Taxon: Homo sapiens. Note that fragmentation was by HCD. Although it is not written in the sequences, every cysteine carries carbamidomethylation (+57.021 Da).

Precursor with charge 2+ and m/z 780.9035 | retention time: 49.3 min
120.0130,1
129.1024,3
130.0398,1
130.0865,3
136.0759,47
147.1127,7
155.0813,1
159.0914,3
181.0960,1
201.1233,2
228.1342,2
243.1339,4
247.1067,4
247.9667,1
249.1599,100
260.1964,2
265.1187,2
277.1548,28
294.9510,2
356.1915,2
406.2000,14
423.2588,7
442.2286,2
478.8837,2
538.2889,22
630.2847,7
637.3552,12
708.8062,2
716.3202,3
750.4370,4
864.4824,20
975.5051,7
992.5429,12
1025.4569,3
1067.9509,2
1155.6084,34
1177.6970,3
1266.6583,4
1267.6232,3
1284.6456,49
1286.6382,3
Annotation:
* 129.1024 = y1-H2O
* 130.0865 = y1-NH3
* 136.0759 = imm Y
* 147.1127 = y1
* 228.1342 = internal NL
* 243.1339 = internal IE
* 249.1599 = a2
* 260.1964 = y2
* 277.1548 = b2
* 356.1915 = internal QNL
* 406.2000 = b3
* 423.2588 = y3
* 442.2286 = internal NLVD
* 538.2889 = y4
* 637.3552 = y5
* 750.4370 = y6
* 864.4824 = y7
* 975.5051 = y8-NH3
* 992.5429 = y8
* 1155.6084 = y9
* 1267.6232 = y10-NH3
* 1284.6456 = y10
Proposed peptide: YIEYQNLVDYIK, probability 99%
Mass error: +3.4 ppm
Source protein: Sec1 family domain-containing protein 1 (SCFD1, Q8WVM8)
Organism: Homo sapiens
Precursor neutral mass: 1559.792 Da
Residues the ladder does not order: Y1-I2